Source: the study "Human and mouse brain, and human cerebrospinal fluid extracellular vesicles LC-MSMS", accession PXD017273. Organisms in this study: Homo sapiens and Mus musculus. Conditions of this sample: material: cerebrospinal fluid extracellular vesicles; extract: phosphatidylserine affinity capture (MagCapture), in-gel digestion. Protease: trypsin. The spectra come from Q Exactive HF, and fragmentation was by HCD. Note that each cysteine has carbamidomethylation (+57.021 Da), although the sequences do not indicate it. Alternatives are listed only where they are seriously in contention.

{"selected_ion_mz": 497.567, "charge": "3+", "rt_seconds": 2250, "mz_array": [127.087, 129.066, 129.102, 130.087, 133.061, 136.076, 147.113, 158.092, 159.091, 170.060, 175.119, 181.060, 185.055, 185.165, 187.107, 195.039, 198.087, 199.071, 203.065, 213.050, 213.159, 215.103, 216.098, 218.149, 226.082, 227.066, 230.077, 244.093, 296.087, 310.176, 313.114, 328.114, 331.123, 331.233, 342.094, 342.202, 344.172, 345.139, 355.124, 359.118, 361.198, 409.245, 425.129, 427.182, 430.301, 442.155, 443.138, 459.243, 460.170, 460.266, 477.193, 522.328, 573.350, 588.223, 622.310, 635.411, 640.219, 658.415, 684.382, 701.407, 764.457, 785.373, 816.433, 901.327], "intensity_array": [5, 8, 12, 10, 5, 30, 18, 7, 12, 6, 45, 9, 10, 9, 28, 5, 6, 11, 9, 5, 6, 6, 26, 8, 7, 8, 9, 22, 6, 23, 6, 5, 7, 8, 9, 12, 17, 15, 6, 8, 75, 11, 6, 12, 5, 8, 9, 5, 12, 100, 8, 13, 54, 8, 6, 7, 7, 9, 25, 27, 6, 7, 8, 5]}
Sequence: TNEDQSDQLVWR
Probability correct: 99%
Explained intensity: 61%
Bond coverage: 10 of 11
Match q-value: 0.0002
Source protein: Copine-6 (CPNE6, O95741)
Species: Homo sapiens
Order not shown by the fragments: T1-N2
Identified fragments:
  460.27 y3
  361.20 y2
  573.35 y4
  175.12 y1
  701.41 y5
  216.10 b2
  684.38 y5-NH3
  244.09 internal NE
  344.17 y2-NH3
  345.14 b3
  460.17 b4
  159.09 Imm-W
  199.07 b2-NH3
  185.06 internal SD-H2O
  443.14 b4-NH3
  185.17 internal LV-CO
  203.07 internal SD
  588.22 b5
  442.16 b4-H2O
  816.43 y6
  226.08 internal NE-H2O
  158.09 y1-NH3
  331.12 internal DQS
  213.16 internal LV
  313.11 internal DQS-H2O
  198.09 b2-H2O
  328.11 b3-NH3
Probable second peptide in the scan: DNELLVYK [z=2] - y1 147.11, b2 230.08, y2 310.18, b3 359.12, y3 409.25, y4 522.33, y5 635.41, y6 764.46